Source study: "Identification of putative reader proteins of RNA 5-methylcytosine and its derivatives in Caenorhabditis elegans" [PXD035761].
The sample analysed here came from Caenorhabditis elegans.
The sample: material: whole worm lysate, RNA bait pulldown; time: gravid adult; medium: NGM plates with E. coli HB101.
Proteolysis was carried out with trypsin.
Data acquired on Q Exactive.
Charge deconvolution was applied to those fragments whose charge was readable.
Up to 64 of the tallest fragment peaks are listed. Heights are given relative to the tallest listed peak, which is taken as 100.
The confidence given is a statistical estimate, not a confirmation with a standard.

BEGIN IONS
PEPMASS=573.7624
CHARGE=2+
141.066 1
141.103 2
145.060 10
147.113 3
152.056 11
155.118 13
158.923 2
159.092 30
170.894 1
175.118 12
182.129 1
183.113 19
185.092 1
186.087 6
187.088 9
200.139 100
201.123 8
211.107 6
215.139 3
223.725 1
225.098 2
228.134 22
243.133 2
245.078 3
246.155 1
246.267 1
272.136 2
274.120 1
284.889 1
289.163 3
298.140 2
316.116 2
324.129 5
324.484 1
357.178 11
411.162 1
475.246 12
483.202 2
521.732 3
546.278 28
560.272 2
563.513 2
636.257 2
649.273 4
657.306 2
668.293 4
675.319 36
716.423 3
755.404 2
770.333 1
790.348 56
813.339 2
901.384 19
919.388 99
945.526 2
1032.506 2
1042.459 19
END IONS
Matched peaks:
- 175.118: y1 +R
- 289.163: y2 +N
- 475.246: y3 +W
- 546.278: y4 +A
- 675.319: y5 +E
- 790.348: y6 +D
- 919.388: y7 +E
- 228.134: b2 +NL
- 357.178: b3 +E
- 272.136: y2-NH3
- 657.306: y5-H2O
- 901.384: y7-H2O
- 211.107: b2-NH3
- 200.139: a2
- 215.139: internal LE-CO
- 243.133: internal LE
- 245.078: internal ED
- 316.116: internal DEA
- 159.092: immonium W
Match: NLEDEAWNR
Reliability: 99%
Other possibilities: none
Modified residues: none
Precursor error: +0.1 ppm
Backbone bonds with an ion: 7 of 8
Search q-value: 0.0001
Protein's organism: Caenorhabditis elegans